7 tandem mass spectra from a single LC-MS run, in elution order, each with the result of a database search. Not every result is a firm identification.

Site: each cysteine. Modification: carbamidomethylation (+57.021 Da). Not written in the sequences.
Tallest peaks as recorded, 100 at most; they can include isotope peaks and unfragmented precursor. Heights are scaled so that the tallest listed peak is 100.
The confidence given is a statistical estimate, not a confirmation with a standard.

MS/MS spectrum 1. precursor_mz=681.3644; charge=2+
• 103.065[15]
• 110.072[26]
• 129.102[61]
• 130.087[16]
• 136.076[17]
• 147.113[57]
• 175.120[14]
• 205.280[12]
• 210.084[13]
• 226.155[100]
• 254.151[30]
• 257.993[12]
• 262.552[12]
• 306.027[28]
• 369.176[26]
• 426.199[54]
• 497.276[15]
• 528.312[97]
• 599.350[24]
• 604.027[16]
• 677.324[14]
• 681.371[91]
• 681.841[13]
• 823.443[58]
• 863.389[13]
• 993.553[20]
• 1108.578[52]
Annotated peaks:
147.113  y1+
528.312  y5+
599.350  y6+
823.443  y8+
993.553  y10+
497.276  y10++
1108.578  y11+
254.151  b2+
369.176  b3+
426.199  b4+
129.102  y1-H2O+
130.087  y1-NH3+
226.155  a2+
110.072  imm H
Best candidate: (+26)-NLDGISHAPNAVK
Reliability: 85%
Explained intensity: 70%
Source protein: Gamma-glutamyl hydrolase (GGH, Q92820)

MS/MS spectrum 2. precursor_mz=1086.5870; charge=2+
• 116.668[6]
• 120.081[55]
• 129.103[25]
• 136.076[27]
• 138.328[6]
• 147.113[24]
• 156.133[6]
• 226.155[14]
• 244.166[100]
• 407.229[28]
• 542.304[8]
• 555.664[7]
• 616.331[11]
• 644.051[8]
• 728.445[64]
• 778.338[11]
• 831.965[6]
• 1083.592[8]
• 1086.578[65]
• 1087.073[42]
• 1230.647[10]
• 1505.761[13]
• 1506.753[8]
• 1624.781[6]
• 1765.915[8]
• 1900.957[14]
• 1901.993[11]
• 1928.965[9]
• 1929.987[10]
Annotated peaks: none made
Best candidate: no peptide assigned

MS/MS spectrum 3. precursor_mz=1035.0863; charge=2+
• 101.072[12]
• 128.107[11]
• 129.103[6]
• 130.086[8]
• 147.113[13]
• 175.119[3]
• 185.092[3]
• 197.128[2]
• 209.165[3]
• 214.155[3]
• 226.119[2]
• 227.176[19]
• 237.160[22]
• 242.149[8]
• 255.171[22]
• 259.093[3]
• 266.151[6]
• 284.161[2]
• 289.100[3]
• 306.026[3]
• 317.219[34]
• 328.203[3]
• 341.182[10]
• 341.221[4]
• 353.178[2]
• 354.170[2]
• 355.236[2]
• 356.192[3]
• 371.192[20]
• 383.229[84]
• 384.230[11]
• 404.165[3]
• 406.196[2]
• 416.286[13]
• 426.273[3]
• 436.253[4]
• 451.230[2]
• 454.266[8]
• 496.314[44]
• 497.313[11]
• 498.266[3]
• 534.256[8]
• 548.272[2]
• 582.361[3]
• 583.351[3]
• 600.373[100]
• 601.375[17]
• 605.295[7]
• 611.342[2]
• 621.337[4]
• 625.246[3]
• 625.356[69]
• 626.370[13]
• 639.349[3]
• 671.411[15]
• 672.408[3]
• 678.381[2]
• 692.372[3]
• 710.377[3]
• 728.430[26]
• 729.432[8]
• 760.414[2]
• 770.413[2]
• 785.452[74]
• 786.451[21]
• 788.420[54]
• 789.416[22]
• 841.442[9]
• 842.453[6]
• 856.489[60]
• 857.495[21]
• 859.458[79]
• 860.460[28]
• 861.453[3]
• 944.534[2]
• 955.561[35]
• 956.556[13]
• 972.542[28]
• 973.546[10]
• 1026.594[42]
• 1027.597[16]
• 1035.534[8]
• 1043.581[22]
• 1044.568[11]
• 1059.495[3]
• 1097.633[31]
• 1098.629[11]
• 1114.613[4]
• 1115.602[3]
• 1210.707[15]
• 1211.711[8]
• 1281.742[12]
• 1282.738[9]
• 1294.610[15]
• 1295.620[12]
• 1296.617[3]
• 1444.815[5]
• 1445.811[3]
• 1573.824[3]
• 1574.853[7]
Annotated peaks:
147.113  y1+
317.219  y3+
416.286  y4+
600.373  y6+
671.411  y7+
728.430  y8+
785.452  y9+
856.489  y10+
955.561  y11+
1026.594  y12+
1097.633  y13+
1210.707  y14+
1281.742  y15+
1444.815  y16+
255.171  b2+
383.229  b3+
496.314  b4+
625.356  b5+
788.420  b6+
859.458  b7+
972.542  b8+
1043.581  b9+
1114.613  b10+
129.103  y1-H2O+
130.086  y1-NH3+
582.361  y6-H2O+
583.351  y6-NH3+
237.160  b2-H2O+
770.413  b6-H2O+
841.442  b7-H2O+
128.107  a1+
227.176  a2+
355.236  a3+
185.092  int. PS
214.155  int. QI-CO
226.119  int. GAP
242.149  int. QI
266.151  int. PSV-H2O
284.161  int. PSV
341.182  int. PSVG
341.221  int. VQI
371.192  int. QIE
406.196  int. IEY
454.266  int. PSVGI
534.256  int. QIEY
101.072  imm Q
384.230  b3+ isotope
497.313  b4+ isotope
601.375  y6+ isotope
672.408  y7+ isotope
729.432  y8+ isotope
786.451  y9+ isotope
789.416  b6+ isotope
842.453  b7-H2O+ isotope
857.495  y10+ isotope
860.460  b7+ isotope
973.546  b8+ isotope
1027.597  y12+ isotope
1098.629  y13+ isotope
1211.711  y14+ isotope
1282.738  y15+ isotope
1445.811  y16+ isotope
Best candidate: (ac)-LVQIEYALAAVAGGAPSVGIK
Reliability: 90%
Explained intensity: 88%
Source protein: Proteasome subunit alpha type-2 (PSMA2, P25787)

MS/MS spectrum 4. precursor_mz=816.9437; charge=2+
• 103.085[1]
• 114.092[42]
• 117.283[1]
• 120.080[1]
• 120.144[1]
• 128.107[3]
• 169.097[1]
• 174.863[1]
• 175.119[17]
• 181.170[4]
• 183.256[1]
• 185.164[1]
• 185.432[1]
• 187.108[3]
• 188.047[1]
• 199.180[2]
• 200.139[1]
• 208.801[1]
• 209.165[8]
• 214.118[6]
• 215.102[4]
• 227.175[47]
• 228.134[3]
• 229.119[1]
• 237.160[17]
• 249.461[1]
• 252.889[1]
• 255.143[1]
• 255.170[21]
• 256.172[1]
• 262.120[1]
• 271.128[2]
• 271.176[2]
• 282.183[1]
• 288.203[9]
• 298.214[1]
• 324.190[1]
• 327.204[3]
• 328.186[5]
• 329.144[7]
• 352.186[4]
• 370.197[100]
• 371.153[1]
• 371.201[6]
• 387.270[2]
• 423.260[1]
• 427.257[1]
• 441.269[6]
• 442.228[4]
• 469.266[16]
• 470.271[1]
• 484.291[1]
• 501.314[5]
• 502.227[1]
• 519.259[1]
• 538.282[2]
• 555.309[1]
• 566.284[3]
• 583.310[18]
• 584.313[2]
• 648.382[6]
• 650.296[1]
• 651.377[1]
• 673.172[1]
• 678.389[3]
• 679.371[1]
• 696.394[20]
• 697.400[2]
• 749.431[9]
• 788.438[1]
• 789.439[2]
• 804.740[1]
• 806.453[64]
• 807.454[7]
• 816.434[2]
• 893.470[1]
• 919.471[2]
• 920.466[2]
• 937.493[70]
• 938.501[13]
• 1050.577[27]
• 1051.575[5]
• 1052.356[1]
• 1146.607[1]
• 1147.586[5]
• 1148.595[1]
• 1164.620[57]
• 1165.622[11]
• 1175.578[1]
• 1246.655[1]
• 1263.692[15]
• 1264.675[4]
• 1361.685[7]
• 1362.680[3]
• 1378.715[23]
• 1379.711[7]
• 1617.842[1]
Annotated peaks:
175.119  y1+
288.203  y2+
387.270  y3+
501.314  y4+
648.382  y5+
749.431  y6+
806.453  y7+
937.493  y8+
1050.577  y9+
1164.620  y10+
1263.692  y11+
1378.715  y12+
255.170  b2+
370.197  b3+
469.266  b4+
583.310  b5+
696.394  b6+
271.176  y2-NH3+
484.291  y4-NH3+
788.438  y7-H2O+
920.466  y8-NH3+
1146.607  y10-H2O+
1147.586  y10-NH3+
1246.655  y11-NH3+
1361.685  y12-NH3+
237.160  b2-H2O+
352.186  b3-H2O+
566.284  b5-NH3+
678.389  b6-H2O+
679.371  b6-NH3+
114.092  a1+
227.175  a2+
441.269  a4+
187.108  int. DV-CO
200.139  int. NL-CO
214.118  int. VN
215.102  int. DV
228.134  int. NL
229.119  int. LD
262.120  int. FN
327.204  int. VNL
328.186  int. LDV
329.144  int. DVN
442.228  int. LDVN
120.080  imm F
256.172  b2+ isotope
371.201  b3+ isotope
470.271  b4+ isotope
584.313  b5+ isotope
697.400  b6+ isotope
807.454  y7+ isotope
938.501  y8+ isotope
1051.575  y9+ isotope
1148.595  y10-NH3+ isotope
1165.622  y10+ isotope
1362.680  y12-NH3+ isotope
1379.711  y12+ isotope
Best candidate: (ac)-VLDVNLMGTFNVIR
Reliability: 80%

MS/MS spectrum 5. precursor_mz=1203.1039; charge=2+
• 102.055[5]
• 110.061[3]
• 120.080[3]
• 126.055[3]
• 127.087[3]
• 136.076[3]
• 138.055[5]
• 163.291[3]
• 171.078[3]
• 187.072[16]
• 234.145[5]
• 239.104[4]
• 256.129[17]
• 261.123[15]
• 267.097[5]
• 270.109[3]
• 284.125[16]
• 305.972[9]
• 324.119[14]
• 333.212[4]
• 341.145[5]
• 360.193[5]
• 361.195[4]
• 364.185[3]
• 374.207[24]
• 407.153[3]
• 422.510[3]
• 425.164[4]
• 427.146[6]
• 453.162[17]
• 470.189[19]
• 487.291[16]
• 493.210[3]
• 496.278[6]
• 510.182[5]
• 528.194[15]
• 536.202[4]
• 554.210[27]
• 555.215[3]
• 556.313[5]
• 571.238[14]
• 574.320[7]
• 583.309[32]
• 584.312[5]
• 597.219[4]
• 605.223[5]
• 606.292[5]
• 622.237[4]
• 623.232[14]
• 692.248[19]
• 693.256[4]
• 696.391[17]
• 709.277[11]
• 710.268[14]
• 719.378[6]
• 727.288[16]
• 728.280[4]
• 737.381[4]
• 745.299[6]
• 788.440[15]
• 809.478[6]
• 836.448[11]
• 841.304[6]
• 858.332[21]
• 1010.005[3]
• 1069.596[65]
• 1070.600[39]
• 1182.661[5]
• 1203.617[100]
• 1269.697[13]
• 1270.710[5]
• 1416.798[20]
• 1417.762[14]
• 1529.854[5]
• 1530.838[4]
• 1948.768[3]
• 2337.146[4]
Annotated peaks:
234.145  y2+
333.212  y3+
496.278  y4+
583.309  y5+
696.391  y6+
809.478  y7+
1069.596  y9+
1182.661  y10+
1269.697  y11+
1416.798  y12+
1529.854  y13+
284.125  b2+
341.145  b3+
470.189  b4+
571.238  b5+
745.299  b7+
267.097  b2-NH3+
324.119  b3-NH3+
453.162  b4-NH3+
554.210  b5-NH3+
727.288  b7-H2O+
728.280  b7-NH3+
858.332  b8-H2O+
127.087  a1+
256.129  a2+
187.072  int. EG
261.123  int. PY
364.185  int. ISY
374.207  int. IPY
487.291  int. IPYI
574.320  int. PYIIS
102.055  imm E
120.080  imm F
136.076  imm Y
555.215  b5-NH3+ isotope
584.312  y5+ isotope
1070.600  y9+ isotope
1270.710  y11+ isotope
Best candidate: (+26)-QEGETSSMIFSIPYIISYVSK
Reliability: 85%
Explained intensity: 60%
Source protein: Oxaloacetate tautomerase FAHD1, mitochondrial (FAHD1, Q6P587)

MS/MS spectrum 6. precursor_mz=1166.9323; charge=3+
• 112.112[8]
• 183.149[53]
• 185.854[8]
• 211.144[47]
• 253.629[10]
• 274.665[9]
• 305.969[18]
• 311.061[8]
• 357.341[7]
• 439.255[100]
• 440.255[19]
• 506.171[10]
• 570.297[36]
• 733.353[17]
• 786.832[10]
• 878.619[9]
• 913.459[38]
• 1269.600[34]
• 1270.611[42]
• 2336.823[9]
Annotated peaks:
913.459  y8+
1269.600  y11+
211.144  b2+
439.255  b4+
570.297  b5+
733.353  b6+
183.149  a2+
440.255  b4+ isotope
1270.611  y11+ isotope
Best candidate: (+26)-ALIDMYIEGIADLGEM(ox)ILLLPVCPPEEKDAK
Reliability: 40%

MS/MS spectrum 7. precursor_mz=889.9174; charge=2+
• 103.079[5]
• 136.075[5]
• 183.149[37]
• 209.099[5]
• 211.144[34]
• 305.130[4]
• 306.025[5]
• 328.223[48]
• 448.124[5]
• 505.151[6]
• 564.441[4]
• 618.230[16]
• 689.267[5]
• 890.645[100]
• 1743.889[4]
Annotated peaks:
328.223  y3+
448.124  b3+
505.151  b4+
618.230  b5+
689.267  b6+
136.075  imm Y
Best candidate: (+26)-NM(ox)CGLAACASYPIPLV
Reliability: 40%

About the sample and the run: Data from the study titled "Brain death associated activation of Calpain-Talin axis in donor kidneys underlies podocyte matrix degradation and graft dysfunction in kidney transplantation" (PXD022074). The specimen is from Homo sapiens. Sample details: run type: fraction series; material: kidney cortex biopsy, pooled; fraction: gel slice 19. Proteins were digested with trypsin. Analysis was carried out on Q Exactive HF.